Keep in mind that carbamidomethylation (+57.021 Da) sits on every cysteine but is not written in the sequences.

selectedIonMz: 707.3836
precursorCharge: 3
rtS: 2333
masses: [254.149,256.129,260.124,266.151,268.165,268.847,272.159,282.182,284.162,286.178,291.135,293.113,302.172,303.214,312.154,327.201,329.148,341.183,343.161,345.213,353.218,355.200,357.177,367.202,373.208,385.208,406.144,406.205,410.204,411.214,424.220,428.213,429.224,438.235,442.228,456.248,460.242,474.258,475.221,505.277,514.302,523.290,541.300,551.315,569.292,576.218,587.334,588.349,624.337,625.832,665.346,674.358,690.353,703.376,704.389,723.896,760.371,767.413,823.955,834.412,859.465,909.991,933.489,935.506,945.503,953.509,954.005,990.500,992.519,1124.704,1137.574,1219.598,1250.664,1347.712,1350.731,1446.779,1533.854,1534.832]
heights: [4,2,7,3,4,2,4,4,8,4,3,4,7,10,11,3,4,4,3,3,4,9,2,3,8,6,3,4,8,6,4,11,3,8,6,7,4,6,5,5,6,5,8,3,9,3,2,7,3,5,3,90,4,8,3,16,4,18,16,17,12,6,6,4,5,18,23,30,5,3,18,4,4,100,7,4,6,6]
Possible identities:
* TLSTALSVPLFGVMDAVDRK, 99%
Modified residues: none | Formula: C94H158N24O29S | Precursor mass error: -2.7 ppm | Explained intensity: 71% | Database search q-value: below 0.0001 | Protein's organism: Myxococcus xanthus | Observed mass: 2119.129 Da | Order not fixed by the main ion series: T1-L2, A16-D18, R19-K20
Ions assigned: y_2 = 303.214, y_5 = 588.349, y_6 = 703.376, y_7 = 834.412, y_8 = 933.489, y_9 = 990.500, y_10 = 1137.574, y_10 2+ = 569.292, y_11 = 1250.664, y_11 2+ = 625.832, y_12 = 1347.712, y_12 2+ = 674.358, y_13 = 1446.779, y_13 2+ = 723.896, y_14 2+ = 767.413, y_15 2+ = 823.955, y_16 2+ = 859.465, y_17 2+ = 909.991, y_18 2+ = 953.509, b_3 = 302.172, b_5 = 474.258, b_6 = 587.334, y_12-H2O 2+ = 665.346, b_3-H2O = 284.162, b_4-H2O = 385.208, b_5-H2O = 456.248, int(ALS-H2O) = 254.149, int(STA) = 260.124, int(TAL-H2O) = 268.165, int(ALS) = 272.159, int(TAL) = 286.178, int(LSTA) = 373.208, int(PLFGV) = 514.302, y_18 2+ isotope = 954.005

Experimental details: The sample comes from Myxococcus xanthus. Experimental condition: material: cells; treatment: biotin 100 µM and cephalexin 35 µg/ml; time: 4 h; medium: 1% CTT liquid medium; extract: streptavidin enrichment of biotinylated proteins, on-bead tryptic digest. The peptides come from proteins digested with trypsin. MS2 spectra: HCD, acquired on Orbitrap Exploris 480.